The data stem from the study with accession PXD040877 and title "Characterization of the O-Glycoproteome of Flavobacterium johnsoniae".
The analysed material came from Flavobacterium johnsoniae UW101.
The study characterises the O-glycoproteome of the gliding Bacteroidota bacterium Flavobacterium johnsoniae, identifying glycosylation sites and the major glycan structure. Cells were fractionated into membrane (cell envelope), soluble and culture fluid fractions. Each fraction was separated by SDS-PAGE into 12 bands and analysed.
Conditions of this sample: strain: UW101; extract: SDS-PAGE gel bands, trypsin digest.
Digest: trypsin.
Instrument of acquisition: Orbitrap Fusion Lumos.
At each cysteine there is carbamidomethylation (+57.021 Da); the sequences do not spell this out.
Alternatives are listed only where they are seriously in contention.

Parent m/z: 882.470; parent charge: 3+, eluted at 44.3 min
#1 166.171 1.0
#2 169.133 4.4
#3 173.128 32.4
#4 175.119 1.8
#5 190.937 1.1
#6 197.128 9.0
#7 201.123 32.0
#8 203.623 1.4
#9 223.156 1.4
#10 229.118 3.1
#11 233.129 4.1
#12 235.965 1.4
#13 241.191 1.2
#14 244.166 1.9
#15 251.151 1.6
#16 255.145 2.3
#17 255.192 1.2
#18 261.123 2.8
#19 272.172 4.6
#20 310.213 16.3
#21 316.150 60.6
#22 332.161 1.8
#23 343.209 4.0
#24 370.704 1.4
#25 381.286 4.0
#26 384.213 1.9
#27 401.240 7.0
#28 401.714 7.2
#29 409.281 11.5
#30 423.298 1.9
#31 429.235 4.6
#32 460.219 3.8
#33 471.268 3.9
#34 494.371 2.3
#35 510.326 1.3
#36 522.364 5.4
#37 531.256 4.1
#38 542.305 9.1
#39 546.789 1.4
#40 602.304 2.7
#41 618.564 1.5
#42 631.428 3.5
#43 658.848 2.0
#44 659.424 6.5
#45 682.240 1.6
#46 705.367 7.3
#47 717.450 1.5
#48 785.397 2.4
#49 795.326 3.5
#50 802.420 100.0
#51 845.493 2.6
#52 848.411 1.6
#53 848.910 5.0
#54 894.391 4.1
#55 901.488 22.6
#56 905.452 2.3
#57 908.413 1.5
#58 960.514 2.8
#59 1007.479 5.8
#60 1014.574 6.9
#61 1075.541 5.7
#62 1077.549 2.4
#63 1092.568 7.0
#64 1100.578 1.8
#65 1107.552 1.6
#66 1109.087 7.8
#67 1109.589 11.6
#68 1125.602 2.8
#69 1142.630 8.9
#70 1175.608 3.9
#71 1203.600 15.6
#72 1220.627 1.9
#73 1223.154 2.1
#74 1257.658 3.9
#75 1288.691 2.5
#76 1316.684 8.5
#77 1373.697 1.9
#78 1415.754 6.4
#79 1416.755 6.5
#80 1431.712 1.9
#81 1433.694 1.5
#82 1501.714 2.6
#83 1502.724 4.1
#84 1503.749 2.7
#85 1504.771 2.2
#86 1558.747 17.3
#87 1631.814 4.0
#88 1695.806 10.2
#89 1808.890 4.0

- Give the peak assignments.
  y1 = 175.12; y2 = 272.17; y3 = 343.21; y4 = 471.27; y5 = 542.31; y6 = 705.37; y7 = 802.42; y7++ = 401.71; y8 = 901.49; y9 = 1014.57; y10 = 1142.63; y11 = 1257.66; y14 = 1558.75; y15 = 1695.81; y15++ = 848.41; y16 = 1808.89; y20++ = 1109.09; b2 = 201.12; b3 = 316.15; b4 = 429.24; b15 = 1631.81; y2-NH3 = 255.15; y7-NH3 = 785.40; y10-NH3 = 1125.60; y20-NH3++ = 1100.58; a2 = 173.13; a4 = 401.24; PV-CO internal = 169.13; PV internal = 197.13; LH-CO internal = 223.16; LD internal = 229.12; PY-CO internal = 233.13; LH internal = 251.15; PY internal = 261.12; IPV internal = 310.21; PYA internal = 332.16; PVLV internal = 409.28; IPVL internal = 423.30; PYAQ internal = 460.22; PVLVL internal = 522.36; PYAQA internal = 531.26; PVLVLH internal = 659.42; y20++ M+1 = 1109.59

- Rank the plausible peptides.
  SLDIPVLVLHGEDDQIVPYAQAPR (99%)

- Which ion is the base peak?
  Ion: y7. m/z: 802.420. Corresponds to the last 7 residues (PYAQAPR), charge 1+.

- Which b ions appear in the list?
  b2, b3, b4 and b15.

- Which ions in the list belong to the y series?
  y1, y2, y3, y4, y5, y6, y7, y8, y9, y10, y11, y14, y15, y16 and y20.

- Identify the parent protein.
  Alpha/beta hydrolase fold protein (Fjoh_4179, A5FC76), residues 211 to 234.